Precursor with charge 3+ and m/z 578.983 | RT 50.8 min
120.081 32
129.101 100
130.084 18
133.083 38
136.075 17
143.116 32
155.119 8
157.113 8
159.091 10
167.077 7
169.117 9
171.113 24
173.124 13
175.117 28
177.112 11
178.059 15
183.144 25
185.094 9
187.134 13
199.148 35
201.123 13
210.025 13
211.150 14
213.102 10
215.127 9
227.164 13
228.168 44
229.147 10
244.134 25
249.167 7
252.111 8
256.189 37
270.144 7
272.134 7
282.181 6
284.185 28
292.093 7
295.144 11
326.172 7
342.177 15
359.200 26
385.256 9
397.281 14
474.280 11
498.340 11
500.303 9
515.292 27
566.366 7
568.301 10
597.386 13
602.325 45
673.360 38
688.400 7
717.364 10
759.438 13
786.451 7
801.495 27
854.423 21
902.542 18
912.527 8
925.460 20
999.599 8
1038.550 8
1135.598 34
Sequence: [+57.0215]-LLIYSTSNLASGVPSR
Confidence: very likely
Modifications: carbamidomethylation on the N-terminus; Chemical formula: C76H127N21O25; Calculated monoisotopic mass: 1733.9312 Da; Bond coverage: 8 of 15; Species: Mus musculus; Precursor neutral mass: 1733.927 Da; Stretches of unproven order: Y4-N8, G12-V13, P14-S15
Fragment ions:
| m/z | ion |
|---|---|
| 175.117 | y1 |
| 359.200 | y3 |
| 515.292 | y5 |
| 602.325 | y6 |
| 673.360 | y7 |
| 786.451 | y8 |
| 171.113 | b1 |
| 397.281 | b3 |
| 342.177 | y3-NH3 |
| 717.364 | y14-H2O++ |
| 143.116 | a1 |
| 136.075 | imm Y |

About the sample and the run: Source organism: Mus musculus. Conditions of this sample: extract: anti-Kv1.2 immunoprecipitate (CHAPS-solubilised). Protease: trypsin. Instrument for these spectra: Q Exactive.